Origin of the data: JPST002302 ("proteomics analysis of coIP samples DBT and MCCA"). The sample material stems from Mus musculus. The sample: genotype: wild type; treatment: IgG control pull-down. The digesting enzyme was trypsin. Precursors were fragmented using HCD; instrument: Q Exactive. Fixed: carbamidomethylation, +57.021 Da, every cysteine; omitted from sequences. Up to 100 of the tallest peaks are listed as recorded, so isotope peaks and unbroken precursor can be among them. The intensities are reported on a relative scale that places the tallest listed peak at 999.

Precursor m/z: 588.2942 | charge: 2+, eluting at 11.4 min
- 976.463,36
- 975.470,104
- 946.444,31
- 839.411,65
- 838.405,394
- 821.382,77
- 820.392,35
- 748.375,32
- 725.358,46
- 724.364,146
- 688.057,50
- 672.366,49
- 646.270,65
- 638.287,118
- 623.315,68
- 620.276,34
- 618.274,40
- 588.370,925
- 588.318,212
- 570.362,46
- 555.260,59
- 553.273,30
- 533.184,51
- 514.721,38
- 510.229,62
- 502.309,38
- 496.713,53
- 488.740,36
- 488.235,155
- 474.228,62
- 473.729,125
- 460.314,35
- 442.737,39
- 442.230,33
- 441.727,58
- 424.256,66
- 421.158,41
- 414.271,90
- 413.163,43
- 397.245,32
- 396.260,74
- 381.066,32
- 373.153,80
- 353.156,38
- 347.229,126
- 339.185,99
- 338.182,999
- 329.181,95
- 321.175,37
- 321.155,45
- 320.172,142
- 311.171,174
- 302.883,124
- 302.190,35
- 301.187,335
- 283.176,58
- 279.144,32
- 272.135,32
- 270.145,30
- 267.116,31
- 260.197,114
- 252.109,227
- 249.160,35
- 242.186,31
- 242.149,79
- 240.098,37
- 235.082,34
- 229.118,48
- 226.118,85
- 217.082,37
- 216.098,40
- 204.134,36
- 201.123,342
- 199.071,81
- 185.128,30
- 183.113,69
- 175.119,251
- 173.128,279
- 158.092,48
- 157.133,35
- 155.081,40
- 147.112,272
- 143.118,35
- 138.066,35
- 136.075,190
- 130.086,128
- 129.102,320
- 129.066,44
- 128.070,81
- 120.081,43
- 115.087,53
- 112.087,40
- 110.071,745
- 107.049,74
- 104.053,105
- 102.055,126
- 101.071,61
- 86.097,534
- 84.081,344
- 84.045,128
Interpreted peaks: 175.119 = y1 +R, 510.229 = y4 +GDY, 623.315 = y5 +I, 724.364 = y6 +T, 975.470 = y8 +HN, 488.235 = y8++, 201.123 = b2 +SI, 338.182 = b3 +H, 553.273 = b5 +NT, 838.405 = b8 +IGD, 158.092 = y1-NH3, 321.155 = y2-NH3, 183.113 = b2-H2O, 320.172 = b3-H2O, 820.392 = b8-H2O, 821.382 = b8-NH3, 173.128 = a2, 216.098 = NT internal, 252.109 = HN internal, 311.171 = NTI-H2O internal, 329.181 = NTI internal, 353.156 = HNT internal, 86.097 = L/I immonium, 110.071 = H immonium, 112.087 = R-NH3 immonium, 136.075 = Y immonium, 321.175 = b3-H2O isotope, 339.185 = b3 isotope, 488.740 = y8++ isotope, 839.411 = b8 isotope
Proposed sequence: SIHNTIGDYR, 99%
Error: +0.6 ppm | Protein's organism: Mus musculus | Measured neutral mass: 1174.574 Da | Order not fixed by the main ion series: S1-I2, G7-D8